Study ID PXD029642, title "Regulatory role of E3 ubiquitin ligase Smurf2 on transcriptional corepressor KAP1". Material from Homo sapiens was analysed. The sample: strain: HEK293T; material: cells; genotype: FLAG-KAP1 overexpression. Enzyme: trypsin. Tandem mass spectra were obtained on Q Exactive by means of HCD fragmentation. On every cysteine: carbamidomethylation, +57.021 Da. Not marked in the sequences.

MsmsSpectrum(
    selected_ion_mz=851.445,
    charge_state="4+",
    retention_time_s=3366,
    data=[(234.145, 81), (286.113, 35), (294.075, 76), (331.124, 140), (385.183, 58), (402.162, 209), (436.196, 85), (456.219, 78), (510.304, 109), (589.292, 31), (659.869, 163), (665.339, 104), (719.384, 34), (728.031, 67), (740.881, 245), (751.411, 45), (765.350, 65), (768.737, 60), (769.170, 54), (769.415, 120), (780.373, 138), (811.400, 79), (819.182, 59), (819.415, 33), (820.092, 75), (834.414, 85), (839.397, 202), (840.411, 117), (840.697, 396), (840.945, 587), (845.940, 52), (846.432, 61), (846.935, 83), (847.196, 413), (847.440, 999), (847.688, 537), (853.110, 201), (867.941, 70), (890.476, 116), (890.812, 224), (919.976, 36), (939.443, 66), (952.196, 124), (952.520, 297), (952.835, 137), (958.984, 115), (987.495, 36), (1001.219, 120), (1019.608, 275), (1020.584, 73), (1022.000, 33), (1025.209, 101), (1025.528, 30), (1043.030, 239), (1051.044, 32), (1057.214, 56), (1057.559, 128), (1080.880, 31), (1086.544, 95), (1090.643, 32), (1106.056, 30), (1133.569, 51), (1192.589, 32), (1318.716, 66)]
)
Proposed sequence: not identified